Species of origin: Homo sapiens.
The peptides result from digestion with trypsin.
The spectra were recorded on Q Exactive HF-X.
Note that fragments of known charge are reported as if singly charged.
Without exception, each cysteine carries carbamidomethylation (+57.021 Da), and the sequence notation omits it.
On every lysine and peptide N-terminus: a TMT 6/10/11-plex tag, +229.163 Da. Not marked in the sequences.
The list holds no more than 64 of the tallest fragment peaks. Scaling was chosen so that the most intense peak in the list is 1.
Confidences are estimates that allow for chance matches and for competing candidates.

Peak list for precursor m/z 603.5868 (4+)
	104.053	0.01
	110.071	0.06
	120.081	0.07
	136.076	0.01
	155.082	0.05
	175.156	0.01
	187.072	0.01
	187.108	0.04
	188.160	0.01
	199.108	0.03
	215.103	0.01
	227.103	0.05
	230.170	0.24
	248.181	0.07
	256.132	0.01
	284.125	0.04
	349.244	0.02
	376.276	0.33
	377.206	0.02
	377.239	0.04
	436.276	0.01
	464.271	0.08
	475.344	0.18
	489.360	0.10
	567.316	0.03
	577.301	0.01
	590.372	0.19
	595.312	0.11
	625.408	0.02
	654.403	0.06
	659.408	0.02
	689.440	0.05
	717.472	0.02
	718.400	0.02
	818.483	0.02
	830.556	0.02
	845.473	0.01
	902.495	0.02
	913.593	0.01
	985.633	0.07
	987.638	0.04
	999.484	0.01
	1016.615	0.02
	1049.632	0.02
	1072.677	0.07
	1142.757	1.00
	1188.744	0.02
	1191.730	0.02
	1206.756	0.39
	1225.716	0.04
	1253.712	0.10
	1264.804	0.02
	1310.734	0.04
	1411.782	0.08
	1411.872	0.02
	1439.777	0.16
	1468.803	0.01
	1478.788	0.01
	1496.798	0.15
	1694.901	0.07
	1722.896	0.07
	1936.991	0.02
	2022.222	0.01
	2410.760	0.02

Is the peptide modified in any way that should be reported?
No reportable modification.

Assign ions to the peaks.
imm M = 104.053 | imm F = 120.081 | whole tag = 230.170 | int(EGP) = 284.125 | a1 = 349.244 | y1 = 376.276 | b1 = 377.239 | a2 = 436.276 | b2 = 464.271 | y2 = 475.344 | a3 = 567.316 | b3-H2O = 577.301 | y3 = 590.372 | b3 = 595.312 | int(PGFK) = 659.408 | y4 = 689.440 | y5 = 818.483 | int(PGFKGE) = 845.473 | a7 = 1225.716 | b7 = 1253.712 | b8 = 1310.734 | a9 = 1411.782 | b9 = 1439.777 | a10 = 1468.803 | b10-H2O = 1478.788 | b10 = 1496.798 | a12 = 1694.901 | b12 = 1722.896 | b14 = 1936.991

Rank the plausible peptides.
FSMPGFKGEGPEVDVK
Estimated probability: 0.99

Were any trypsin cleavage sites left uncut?
Yes, 1; the enzyme did not cut after K7.

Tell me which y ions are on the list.
y1, y2, y3, y4 and y5.

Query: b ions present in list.
b1, b2, b3, b7, b8, b9, b10, b12 and b14.

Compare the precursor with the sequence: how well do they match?
The m/z calculates to 603.5867, so the error is +0.2 ppm.